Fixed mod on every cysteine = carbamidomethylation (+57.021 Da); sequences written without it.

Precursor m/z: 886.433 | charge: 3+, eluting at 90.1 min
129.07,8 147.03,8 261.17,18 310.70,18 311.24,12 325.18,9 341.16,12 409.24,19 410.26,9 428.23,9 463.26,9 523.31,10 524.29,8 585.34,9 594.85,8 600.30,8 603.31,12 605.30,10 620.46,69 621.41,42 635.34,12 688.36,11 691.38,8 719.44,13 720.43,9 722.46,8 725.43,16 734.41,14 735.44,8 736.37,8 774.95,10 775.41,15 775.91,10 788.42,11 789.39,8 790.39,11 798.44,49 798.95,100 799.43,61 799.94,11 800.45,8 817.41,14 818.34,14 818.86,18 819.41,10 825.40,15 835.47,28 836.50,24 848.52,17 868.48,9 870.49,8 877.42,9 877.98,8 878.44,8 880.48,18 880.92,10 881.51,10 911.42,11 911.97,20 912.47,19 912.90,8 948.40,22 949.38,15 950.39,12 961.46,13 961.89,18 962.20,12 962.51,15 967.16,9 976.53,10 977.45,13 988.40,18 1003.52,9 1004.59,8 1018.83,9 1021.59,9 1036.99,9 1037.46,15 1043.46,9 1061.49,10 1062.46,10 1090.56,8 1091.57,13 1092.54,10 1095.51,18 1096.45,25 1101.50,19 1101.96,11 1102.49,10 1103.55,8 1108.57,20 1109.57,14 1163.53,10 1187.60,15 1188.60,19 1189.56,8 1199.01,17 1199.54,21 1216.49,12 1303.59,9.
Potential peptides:
* EQFDTLTPEPPVDPN[+0.9840]QEVPPGPPR (confidence 60%)
* EQFDTLTPEPPVDPNQ[+0.9840]EVPPGPPR (confidence 35%)
Localization is not certain.
Protein: La-related protein 1 (LARP1, Q6PKG0)
Location: 718-741
Organism: Homo sapiens
Labelled peaks under the best match: 798.95 y15²⁺; 620.46 y6; 835.47 b7; 911.97 y17²⁺; 409.24 y4-NH3; 1188.60 y11; 848.52 y8; 962.51 y18²⁺; 817.41 b7-H2O; 734.41 b6; 719.44 y7; 1091.57 y10; 523.31 y5; 976.53 y9; 1061.49 b9; 1092.54 y10 M+1; 594.85 y11²⁺; 1189.56 y11 M+1

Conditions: The sample derives from Homo sapiens. Peptides were produced with trypsin as the protease. Spectra were acquired by HCD fragmentation; the instrument was Orbitrap Fusion Lumos. Fragment tolerance: 0.5 m/z.